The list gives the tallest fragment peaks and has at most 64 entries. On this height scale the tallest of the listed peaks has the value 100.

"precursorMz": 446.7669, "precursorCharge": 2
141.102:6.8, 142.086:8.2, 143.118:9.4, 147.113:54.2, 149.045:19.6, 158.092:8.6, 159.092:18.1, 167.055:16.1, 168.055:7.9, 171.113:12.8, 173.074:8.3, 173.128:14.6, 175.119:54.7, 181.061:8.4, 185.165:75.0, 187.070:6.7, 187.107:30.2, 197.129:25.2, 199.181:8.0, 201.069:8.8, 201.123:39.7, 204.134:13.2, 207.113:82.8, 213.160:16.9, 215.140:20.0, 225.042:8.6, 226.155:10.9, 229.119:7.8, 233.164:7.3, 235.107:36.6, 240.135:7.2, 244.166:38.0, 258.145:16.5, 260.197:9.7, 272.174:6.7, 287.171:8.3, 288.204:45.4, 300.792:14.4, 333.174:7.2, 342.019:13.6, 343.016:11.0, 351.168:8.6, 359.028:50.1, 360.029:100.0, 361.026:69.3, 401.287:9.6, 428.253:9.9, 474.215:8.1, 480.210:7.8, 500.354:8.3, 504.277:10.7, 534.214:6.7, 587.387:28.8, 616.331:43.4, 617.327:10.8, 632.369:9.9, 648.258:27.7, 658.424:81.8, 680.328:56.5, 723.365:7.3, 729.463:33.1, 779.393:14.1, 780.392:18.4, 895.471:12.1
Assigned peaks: y1-NH3 158.09 | y1 175.12 | a2 207.11 | b2 235.11 | internal ASV-H2O 240.14 | internal ASV 258.15 | y2 288.20 | y3 401.29 | y4 500.35 | y5 587.39 | y6 658.42 | y7 729.46
Peptide candidates:
  YAASVIIR: 99%
Mods: none
Formula: C41H69N11O11
Calculated mass: 891.5178 Da
Intensity explained: 28%
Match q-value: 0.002
Source protein: Adenosine kinase (Adk, Q64640)
Protein positions: 341-348
Protein's organism: Rattus norvegicus
Neutral mass: 891.519 Da
Termini: one end was not made by the enzyme

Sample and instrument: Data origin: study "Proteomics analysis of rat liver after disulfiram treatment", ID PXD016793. Sample from Rattus norvegicus. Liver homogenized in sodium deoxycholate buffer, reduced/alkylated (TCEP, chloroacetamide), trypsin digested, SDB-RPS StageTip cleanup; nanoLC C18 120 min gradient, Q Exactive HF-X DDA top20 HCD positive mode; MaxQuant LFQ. Sample details: strain: Sprague-Dawley; material: liver; treatment: none (standard diet alone); dose: 0 mg/kg body weight; medium: standard diet; time: 12 weeks. The digest was prepared with trypsin. Method used for fragmentation: HCD.